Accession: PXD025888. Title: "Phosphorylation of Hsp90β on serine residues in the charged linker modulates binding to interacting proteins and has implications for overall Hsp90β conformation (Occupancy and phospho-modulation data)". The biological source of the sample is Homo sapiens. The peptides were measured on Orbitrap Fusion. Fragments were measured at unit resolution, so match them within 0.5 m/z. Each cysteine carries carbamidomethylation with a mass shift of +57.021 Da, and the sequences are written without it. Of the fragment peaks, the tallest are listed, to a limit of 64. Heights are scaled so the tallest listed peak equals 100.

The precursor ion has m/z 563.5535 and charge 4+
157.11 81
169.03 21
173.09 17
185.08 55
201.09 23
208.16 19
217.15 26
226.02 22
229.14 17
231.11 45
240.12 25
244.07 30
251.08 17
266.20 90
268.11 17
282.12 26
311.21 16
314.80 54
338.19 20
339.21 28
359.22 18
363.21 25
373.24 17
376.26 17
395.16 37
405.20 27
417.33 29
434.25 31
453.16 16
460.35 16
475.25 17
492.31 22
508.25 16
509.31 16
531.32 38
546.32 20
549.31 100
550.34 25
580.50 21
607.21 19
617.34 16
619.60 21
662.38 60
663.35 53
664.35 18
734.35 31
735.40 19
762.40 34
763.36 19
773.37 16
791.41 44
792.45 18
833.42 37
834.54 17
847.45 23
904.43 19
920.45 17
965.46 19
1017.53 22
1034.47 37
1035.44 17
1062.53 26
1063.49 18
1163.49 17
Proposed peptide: LASEAK[Label:13C(6)15N(2)]PAAVAAENEEIGSHIK[Label:13C(6)15N(2)] [confident, 99%]
Modifications: a heavy SILAC label on K6 and a heavy SILAC label on K22 | Molecular formula: C84[13C]12H159N23[15N]4O34 | Theoretical neutral mass: 2250.1827 Da | Share of listed intensity explained: 39% | Backbone bonds with an ion: 12 of 21 | Precursor neutral mass: 2250.185 Da
Assigned peaks:
* 268.11 = y2
* 405.20 = y3
* 492.31 = y4
* 549.31 = y5
* 662.38 = y6
* 791.41 = y7
* 920.45 = y8
* 1034.47 = y9
* 1163.49 = y10
* 185.08 = b2
* 847.45 = b9
* 1017.53 = b11
* 509.31 = b11++
* 475.25 = y4-NH3
* 531.32 = y5-H2O
* 773.37 = y7-H2O
* 157.11 = a2
* 244.07 = a3
* 550.34 = y5 iso1
* 792.45 = y7 iso1
* 1035.44 = y9 iso1